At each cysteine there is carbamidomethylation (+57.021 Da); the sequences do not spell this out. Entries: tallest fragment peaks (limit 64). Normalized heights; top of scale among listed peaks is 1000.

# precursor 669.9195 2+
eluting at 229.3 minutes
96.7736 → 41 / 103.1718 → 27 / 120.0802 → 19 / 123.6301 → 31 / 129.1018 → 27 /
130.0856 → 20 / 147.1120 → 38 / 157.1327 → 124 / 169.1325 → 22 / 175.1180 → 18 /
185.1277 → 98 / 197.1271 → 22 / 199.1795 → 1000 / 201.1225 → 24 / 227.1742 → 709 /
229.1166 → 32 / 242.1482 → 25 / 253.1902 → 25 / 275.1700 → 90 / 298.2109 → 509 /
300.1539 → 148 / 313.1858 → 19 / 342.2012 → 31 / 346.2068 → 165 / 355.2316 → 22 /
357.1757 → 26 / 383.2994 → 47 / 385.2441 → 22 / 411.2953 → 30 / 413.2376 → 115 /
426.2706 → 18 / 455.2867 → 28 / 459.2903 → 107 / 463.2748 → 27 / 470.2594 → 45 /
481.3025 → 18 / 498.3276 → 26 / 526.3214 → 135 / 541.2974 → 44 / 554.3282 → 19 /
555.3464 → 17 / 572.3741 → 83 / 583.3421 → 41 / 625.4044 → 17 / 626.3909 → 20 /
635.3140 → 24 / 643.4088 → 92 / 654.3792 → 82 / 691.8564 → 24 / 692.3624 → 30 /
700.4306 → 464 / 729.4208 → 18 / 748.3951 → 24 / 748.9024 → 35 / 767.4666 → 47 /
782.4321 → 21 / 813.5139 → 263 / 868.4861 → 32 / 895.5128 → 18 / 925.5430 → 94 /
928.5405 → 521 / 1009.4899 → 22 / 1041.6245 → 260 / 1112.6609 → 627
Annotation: -
Matches: not identified
Precursor neutral mass: 1337.824 Da

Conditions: Digestion enzyme: trypsin. Tandem mass spectra were obtained on Q Exactive by means of HCD fragmentation.